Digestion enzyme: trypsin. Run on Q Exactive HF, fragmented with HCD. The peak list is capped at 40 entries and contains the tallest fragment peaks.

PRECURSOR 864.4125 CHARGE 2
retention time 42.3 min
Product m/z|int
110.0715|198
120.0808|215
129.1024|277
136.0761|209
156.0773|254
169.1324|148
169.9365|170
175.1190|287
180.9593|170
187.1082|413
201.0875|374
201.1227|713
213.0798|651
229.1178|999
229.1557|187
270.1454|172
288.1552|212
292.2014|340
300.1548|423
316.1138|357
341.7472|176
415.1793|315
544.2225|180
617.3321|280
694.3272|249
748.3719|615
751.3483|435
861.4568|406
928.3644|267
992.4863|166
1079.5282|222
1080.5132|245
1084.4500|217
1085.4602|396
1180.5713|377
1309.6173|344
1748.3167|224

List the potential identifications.
SVTMETSMIMSNIQR
Match probability: 0.99
Runners-up: nothing close

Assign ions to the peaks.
[(748.3719, "y6"), (187.1082, "b2"), (861.4568, "y7"), (1180.5713, "y10"), (1309.6173, "y11"), (175.1190, "y1"), (617.3321, "y5"), (1079.5282, "y9"), (288.1552, "b3"), (270.1454, "b3-H2O"), (992.4863, "y8")]

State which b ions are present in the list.
b2 and b3.

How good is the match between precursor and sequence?
Against the calculated m/z of 864.4099, the error is +3.0 ppm.